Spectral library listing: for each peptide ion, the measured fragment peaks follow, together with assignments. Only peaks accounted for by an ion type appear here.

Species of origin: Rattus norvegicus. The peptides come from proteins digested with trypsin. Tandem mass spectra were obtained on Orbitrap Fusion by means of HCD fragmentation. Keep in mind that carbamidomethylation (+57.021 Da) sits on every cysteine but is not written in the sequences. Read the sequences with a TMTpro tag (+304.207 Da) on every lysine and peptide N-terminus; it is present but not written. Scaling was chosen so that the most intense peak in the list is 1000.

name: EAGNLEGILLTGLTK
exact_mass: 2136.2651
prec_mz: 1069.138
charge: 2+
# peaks
picco 305.214 int. 529 = tag ion
picco 406.262 int. 136 = a1
picco 434.257 int. 627 = b1
picco 451.320 int. 1000 = y1
picco 505.294 int. 178 = b2
picco 552.368 int. 595 = y2
picco 562.316 int. 124 = b3
picco 665.451 int. 139 = y3
picco 676.358 int. 525 = b4
picco 722.473 int. 502 = y4
picco 761.446 int. 138 = a5
picco 789.442 int. 373 = b5
picco 823.520 int. 320 = y5
picco 918.485 int. 270 = b6
picco 936.606 int. 260 = y6
picco 975.505 int. 456 = b7
picco 1049.688 int. 151 = y7
picco 1088.591 int. 243 = b8
picco 1201.673 int. 284 = b9
picco 1219.800 int. 66 = y9
picco 1314.763 int. 90 = b10
Probability: 0.99

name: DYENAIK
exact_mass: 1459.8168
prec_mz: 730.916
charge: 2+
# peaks
picco 136.076 int. 34 = imm(Y)
picco 293.113 int. 26 = internal-YE
picco 305.214 int. 301 = tag ion
picco 407.156 int. 37 = internal-YEN
picco 420.241 int. 669 = b1
picco 451.320 int. 1000 = y1
picco 478.193 int. 46 = internal-YENA
picco 555.310 int. 84 = a2
picco 564.404 int. 350 = y2
picco 583.305 int. 188 = b2
picco 635.441 int. 220 = y3
picco 684.352 int. 108 = a3
picco 712.348 int. 325 = b3
picco 721.911 int. 35 = parent-18(2+)
picco 722.405 int. 60 = parent-17(2+)
picco 749.484 int. 192 = y4
picco 798.396 int. 66 = a4
picco 826.391 int. 426 = b4
picco 869.432 int. 154 = a5
picco 878.526 int. 72 = y5
picco 897.427 int. 631 = b5
picco 982.516 int. 66 = a6
picco 993.487 int. 21 = b6-17
picco 1010.511 int. 318 = b6
picco 1041.590 int. 165 = y6
Probability: 0.99

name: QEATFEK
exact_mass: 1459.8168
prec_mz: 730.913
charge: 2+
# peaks
picco 305.214 int. 677 = tag ion
picco 405.278 int. 230 = a1
picco 433.273 int. 882 = b1
picco 451.320 int. 1000 = y1
picco 534.320 int. 153 = a2
picco 562.315 int. 729 = b2
picco 562.352 int. 90 = y2-18
picco 580.362 int. 534 = y2
picco 605.358 int. 153 = a3
picco 633.353 int. 551 = b3
picco 706.405 int. 100 = a4
picco 716.390 int. 103 = b4-18
picco 721.910 int. 128 = parent-18(2+)
picco 727.431 int. 373 = y3
picco 734.401 int. 465 = b4
picco 828.478 int. 370 = y4
picco 853.474 int. 107 = a5
picco 863.456 int. 54 = b5-18
picco 881.468 int. 223 = b5
picco 899.515 int. 255 = y5
picco 982.515 int. 92 = a6
picco 1010.512 int. 361 = b6
picco 1028.559 int. 189 = y6
Probability: 0.99

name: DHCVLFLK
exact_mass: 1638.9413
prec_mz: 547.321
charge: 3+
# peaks
picco 120.081 int. 57 = imm(F)
picco 232.111 int. 80 = internal-CV-28
picco 233.165 int. 65 = internal-LF-28
picco 260.106 int. 27 = internal-CV
picco 261.160 int. 19 = internal-LF
picco 270.148 int. 12 = b2-18(2+)
picco 279.154 int. 300 = b2(2+)
picco 305.214 int. 53 = tag ion
picco 350.164 int. 38 = b3-18(2+)
picco 359.169 int. 1000 = b3(2+)
picco 373.190 int. 14 = internal-CVL
picco 399.698 int. 18 = b4-18(2+)
picco 408.703 int. 332 = b4(2+)
picco 420.241 int. 346 = b1
picco 451.320 int. 441 = y1
picco 465.245 int. 59 = b5(2+)
picco 529.305 int. 99 = a2
picco 539.290 int. 34 = b2-18
picco 557.300 int. 510 = b2
picco 564.404 int. 303 = y2
picco 689.336 int. 36 = a3
picco 711.473 int. 227 = y3
picco 717.331 int. 80 = b3
picco 788.404 int. 21 = a4
picco 816.400 int. 33 = b4
picco 824.556 int. 113 = y4
picco 923.625 int. 13 = y5
picco 929.483 int. 14 = b5
Probability: 0.99